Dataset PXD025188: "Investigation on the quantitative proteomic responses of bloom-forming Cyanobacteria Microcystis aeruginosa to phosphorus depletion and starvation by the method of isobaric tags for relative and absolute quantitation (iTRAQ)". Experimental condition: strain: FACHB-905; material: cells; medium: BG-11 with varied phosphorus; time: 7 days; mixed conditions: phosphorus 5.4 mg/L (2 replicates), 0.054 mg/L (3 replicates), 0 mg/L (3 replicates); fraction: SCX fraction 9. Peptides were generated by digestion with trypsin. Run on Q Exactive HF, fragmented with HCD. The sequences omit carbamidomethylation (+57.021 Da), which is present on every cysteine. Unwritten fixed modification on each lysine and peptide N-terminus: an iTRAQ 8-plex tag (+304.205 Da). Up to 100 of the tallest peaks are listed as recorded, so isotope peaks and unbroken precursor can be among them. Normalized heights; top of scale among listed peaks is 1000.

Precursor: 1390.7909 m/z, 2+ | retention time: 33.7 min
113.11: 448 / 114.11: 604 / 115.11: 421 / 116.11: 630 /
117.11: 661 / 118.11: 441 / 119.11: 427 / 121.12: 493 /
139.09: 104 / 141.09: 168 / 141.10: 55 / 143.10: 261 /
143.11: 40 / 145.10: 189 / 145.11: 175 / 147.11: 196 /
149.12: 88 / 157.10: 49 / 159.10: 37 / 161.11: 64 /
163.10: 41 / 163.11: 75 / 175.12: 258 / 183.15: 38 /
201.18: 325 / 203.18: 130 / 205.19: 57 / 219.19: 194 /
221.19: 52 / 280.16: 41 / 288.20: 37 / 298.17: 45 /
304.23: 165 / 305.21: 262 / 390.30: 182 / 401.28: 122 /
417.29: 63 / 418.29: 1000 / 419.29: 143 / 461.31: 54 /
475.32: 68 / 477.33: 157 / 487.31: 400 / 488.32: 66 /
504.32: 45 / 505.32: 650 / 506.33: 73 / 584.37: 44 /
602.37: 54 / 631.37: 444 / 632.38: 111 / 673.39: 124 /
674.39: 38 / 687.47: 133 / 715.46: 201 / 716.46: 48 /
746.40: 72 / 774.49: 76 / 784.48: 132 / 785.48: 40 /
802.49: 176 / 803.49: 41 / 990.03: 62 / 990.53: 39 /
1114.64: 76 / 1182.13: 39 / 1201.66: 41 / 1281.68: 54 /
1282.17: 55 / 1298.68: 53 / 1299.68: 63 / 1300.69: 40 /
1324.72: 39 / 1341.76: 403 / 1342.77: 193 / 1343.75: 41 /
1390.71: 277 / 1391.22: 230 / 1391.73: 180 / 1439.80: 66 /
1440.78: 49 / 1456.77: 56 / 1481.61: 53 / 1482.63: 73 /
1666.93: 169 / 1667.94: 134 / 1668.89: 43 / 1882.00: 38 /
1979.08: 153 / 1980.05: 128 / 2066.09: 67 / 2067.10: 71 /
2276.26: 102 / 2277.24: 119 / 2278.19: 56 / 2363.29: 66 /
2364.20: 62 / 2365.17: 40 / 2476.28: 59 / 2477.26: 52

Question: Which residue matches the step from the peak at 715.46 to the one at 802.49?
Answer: Peak-to-peak difference 87.03; matches serine (S), residue mass 87.03.

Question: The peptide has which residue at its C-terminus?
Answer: Arginine, R.

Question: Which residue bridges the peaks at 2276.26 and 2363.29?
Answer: Measured gap 87.03 versus residue mass 87.03: a match to serine (S).

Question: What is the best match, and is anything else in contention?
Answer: LSPISPSQPIDYKDTELLR
Estimated probability: 0.99

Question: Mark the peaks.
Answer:
113.11 → tag reporter
114.11 → tag reporter
115.11 → tag reporter
116.11 → tag reporter
117.11 → tag reporter
118.11 → tag reporter
119.11 → tag reporter
121.12 → tag reporter
175.12 → y1
280.16 → internal SPI-18
288.20 → y2
298.17 → internal SPI
305.21 → whole tag
390.30 → a1
401.28 → y3
418.29 → b1
419.29 → b1 13C
477.33 → a2
487.31 → b2-18
488.32 → b2-18 13C
505.32 → b2
506.33 → b2 13C
584.37 → b3-18
602.37 → b3
631.37 → y5
632.38 → y5 13C
687.47 → a4
715.46 → b4
716.46 → b4 13C
746.40 → y6
784.48 → b5-18
785.48 → b5-18 13C
802.49 → b5
803.49 → b5 13C
990.03 → y14^2+
990.53 → y14^2+ 13C
1114.64 → b8
1182.13 → y18^2+
1324.72 → y8-17
1341.76 → y8
1342.77 → y8 13C
1439.80 → b11
1456.77 → y9
1666.93 → y11
1667.94 → y11 13C
1882.00 → y13
1979.08 → y14
2066.09 → y15
2067.10 → y15 13C
2276.26 → y17
2277.24 → y17 13C
2363.29 → y18

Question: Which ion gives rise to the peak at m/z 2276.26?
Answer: m/z 2276.26 corresponds to y17, i.e. the last 17 residues (PISPSQPIDYKDTELLR), charge 1+.

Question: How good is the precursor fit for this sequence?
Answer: m/z calculated: 1390.7863. Resulting error: +3.3 ppm.

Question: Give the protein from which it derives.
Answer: Small ribosomal subunit protein bS18 (rpsR, B0JVN4), residues 8 to 26.